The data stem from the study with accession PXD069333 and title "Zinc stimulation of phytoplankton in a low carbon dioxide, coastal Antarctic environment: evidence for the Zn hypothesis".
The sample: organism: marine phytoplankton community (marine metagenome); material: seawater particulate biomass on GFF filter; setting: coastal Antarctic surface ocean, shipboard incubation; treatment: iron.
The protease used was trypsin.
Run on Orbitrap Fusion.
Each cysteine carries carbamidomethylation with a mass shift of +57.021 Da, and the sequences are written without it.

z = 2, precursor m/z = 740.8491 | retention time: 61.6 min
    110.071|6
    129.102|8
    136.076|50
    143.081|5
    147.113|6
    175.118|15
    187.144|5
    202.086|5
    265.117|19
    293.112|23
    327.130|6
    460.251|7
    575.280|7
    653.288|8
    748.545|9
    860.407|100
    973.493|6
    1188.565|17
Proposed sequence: YEGGTIPSTDEGVR (strong)
Monoisotopic mass: 1479.6842 Da | Backbone bonds with an ion: 6 of 13 | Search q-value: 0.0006 | Neutral mass: 1479.684 Da | Residues whose order the peaks leave open: Y1-E2, G3-T5, P7-T9, E11-V13
Identified fragments:
    110.071|6 none
    129.102|8 none
    136.076|50 immonium Y
    143.081|5 none
    147.113|6 none
    175.118|15 y1
    187.144|5 none
    202.086|5 none
    265.117|19 a2
    293.112|23 b2
    327.130|6 none
    460.251|7 y4
    575.280|7 y5
    653.288|8 none
    748.545|9 none
    860.407|100 y8
    973.493|6 y9
    1188.565|17 y12